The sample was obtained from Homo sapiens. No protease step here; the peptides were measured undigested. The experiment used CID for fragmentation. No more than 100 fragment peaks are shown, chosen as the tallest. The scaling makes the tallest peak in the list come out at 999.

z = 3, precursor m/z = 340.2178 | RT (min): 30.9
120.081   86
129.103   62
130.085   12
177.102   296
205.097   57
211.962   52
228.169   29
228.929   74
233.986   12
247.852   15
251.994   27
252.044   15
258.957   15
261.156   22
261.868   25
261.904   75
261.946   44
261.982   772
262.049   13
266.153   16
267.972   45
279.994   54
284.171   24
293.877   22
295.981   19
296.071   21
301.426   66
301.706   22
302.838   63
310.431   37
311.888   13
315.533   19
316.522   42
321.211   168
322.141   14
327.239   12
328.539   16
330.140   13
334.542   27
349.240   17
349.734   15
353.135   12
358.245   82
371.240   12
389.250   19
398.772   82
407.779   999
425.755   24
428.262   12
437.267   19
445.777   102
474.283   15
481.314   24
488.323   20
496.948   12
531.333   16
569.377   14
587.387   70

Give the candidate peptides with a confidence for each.
  GFVKVVKNK [99%]

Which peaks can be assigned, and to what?
y2 = 261.156, y3 = 389.250, y4 = 488.323, y5 = 587.387, y6 2+ = 358.245, y7 2+ = 407.779, y8 2+ = 481.314, y8 3+ = 321.211, b2 = 205.097, b5 = 531.333, y1-H2O = 129.103, y1-NH3 = 130.085, y6-NH3 2+ = 349.734, b7-NH3 2+ = 371.240, b8-NH3 2+ = 428.262, a2 = 177.102, p-NH3 3+ = 334.542, int VK = 228.169, int VKV = 327.239, immonium F = 120.081